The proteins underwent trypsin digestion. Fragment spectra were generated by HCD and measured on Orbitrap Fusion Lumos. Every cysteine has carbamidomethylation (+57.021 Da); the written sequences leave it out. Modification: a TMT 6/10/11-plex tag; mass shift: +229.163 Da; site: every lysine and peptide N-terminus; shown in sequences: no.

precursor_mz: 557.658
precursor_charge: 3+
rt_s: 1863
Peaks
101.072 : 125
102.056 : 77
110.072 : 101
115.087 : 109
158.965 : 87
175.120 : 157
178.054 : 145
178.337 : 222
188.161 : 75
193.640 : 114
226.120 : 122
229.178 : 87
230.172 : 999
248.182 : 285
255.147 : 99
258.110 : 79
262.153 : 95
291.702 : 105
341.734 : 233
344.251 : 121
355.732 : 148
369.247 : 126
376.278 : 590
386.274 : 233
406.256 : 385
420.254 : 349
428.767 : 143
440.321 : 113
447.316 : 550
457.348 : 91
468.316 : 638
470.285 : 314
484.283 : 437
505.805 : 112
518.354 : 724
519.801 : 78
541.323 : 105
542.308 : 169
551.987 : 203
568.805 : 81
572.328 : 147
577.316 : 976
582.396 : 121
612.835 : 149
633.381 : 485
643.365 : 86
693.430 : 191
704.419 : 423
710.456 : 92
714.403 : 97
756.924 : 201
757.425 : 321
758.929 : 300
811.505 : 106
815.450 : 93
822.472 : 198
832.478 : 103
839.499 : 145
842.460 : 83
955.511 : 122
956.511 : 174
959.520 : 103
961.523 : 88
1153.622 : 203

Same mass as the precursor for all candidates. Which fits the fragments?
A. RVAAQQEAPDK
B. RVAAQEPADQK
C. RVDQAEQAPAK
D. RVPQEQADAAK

Candidate D, RVPQEQADAAK. Matched b and y fragment ions: 4 for A, 3 for B, 5 for C and 20 for D.

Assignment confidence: very high
Fragment matches:
101.072: imm Q
102.056: imm E
193.640: b1 2+
226.120: internal PQ
230.172: intact tag
258.110: internal QE
291.702: b3 2+
355.732: b4 2+
376.278: y1
386.274: b1
420.254: b5 2+
447.316: y2
457.348: a2
468.316: b2-NH3
484.283: b6 2+
518.354: y3
519.801: b7 2+
551.987: parent-NH3 3+
568.805: b8-NH3 2+
577.316: b8 2+
582.396: b3
612.835: b9 2+
633.381: y4
693.430: b4-NH3
704.419: y5
710.456: b4
811.505: a5
815.450: y6-NH3
822.472: b5-NH3
832.478: y6
839.499: b5
961.523: y7
1153.622: b8